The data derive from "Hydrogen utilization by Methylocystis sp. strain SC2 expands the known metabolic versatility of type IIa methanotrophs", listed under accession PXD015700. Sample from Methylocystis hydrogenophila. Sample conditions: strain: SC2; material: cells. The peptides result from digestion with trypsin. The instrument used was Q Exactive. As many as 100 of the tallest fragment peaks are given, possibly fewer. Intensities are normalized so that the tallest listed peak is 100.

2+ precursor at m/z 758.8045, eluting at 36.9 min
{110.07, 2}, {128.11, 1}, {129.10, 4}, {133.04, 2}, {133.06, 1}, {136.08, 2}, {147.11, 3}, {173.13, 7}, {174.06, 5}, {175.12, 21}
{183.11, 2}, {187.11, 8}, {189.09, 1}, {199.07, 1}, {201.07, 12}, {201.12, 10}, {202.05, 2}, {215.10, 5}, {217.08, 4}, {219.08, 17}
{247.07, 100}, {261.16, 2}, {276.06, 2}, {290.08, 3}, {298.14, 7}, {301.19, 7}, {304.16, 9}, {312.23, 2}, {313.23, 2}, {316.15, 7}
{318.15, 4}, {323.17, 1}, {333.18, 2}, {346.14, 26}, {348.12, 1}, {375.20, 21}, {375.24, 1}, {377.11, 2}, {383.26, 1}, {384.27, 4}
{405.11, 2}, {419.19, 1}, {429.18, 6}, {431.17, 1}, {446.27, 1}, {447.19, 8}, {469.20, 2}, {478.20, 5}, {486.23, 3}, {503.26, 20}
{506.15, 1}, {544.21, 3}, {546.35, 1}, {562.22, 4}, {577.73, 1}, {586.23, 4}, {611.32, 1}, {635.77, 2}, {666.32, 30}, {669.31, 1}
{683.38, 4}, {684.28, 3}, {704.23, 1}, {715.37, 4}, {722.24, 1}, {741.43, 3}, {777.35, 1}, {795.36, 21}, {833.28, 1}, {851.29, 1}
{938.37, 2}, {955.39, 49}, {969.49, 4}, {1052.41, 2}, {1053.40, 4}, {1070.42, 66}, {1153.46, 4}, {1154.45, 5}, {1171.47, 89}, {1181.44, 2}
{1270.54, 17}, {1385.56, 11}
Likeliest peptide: MDVTDC(+57.02)EYQAER [0.99]
Modified residues: carbamidomethylation on C6; Calculated mass: 1515.5970 Da; Precursor error: -1.7 ppm; Intensity explained: 89%; Backbone bonds with an ion: 11 of 11; Order not fixed by the main ion series: none
What each peak is:
C(cam) immonium 133.04
Y immonium 136.08
internal VT-CO 173.13
y1 175.12
internal VT-H2O 183.11
internal DV-CO 187.11
internal TD-CO 189.09
internal TD-H2O 199.07
internal VT 201.12
internal DV 215.10
internal TD 217.08
a2 219.08
b2 247.07
internal DC(+57.02) 276.06
internal C(+57.02)E 290.08
internal DVT-H2O 298.14
y2 304.16
internal DVT 316.15
a3 318.15
b3 346.14
y3 375.20
internal TDC(+57.02) 377.11
internal DC(+57.02)E 405.11
a4 419.19
b4-H2O 429.18
internal DVTD 431.17
b4 447.19
y7-H2O++ 469.20
y7++ 478.20
y4-NH3 486.23
y4 503.26
internal TDC(+57.02)E 506.15
b5-H2O 544.21
b5 562.22
y9-NH3++ 577.73
y9++ 586.23
y10++ 635.77
y5 666.32
y11-H2O++ 684.28
b6-H2O 704.23
b6 722.24
y6-H2O 777.35
y6 795.36
b7-H2O 833.28
b7 851.29
y7-NH3 938.37
y7 955.39
y8-H2O 1052.41
y8-NH3 1053.40
y8 1070.42
y9-H2O 1153.46
y9-NH3 1154.45
y9 1171.47
y10 1270.54
y11 1385.56